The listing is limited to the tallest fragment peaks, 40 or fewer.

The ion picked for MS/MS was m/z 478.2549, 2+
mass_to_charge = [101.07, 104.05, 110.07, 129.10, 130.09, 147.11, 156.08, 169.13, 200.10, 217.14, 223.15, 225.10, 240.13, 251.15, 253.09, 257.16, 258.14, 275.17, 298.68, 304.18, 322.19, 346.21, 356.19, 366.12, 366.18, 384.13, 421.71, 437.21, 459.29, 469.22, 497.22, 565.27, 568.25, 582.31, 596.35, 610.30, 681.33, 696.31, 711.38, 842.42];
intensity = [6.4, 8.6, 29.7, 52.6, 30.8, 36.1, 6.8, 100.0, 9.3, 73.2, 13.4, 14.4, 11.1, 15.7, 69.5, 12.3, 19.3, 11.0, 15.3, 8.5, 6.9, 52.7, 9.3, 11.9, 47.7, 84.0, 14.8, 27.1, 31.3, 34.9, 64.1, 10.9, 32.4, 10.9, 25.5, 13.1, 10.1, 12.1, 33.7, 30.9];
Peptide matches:
  IMDHIAQK | very high
Monoisotopic mass: 954.4957 Da; Matched intensity: 83%; Precursor neutral mass: 954.495 Da; Order not shown by the fragments: none
Ions assigned:
101.07,Imm-Q
104.05,Imm-M
110.07,Imm-H
129.10,y1-H2O
130.09,y1-NH3
147.11,y1
200.10,int. AQ
217.14,a2
223.15,int. HI-CO
225.10,int. DH-CO
251.15,int. HI
253.09,int. DH
257.16,y2-H2O
258.14,y2-NH3
275.17,y2
298.68,y5(2+)
322.19,int. HIA
346.21,y3
356.19,y6(2+)
366.18,int. DHI
384.13,int. MDH
421.71,y7(2+)
437.21,int. DHIA
459.29,y4
469.22,a4
497.22,b4
582.31,a5
596.35,y5
610.30,b5
681.33,b6
711.38,y6
842.42,y7

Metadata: Experimental condition: run type: standard. These are HCD spectra. Sample: chemically synthesised peptides.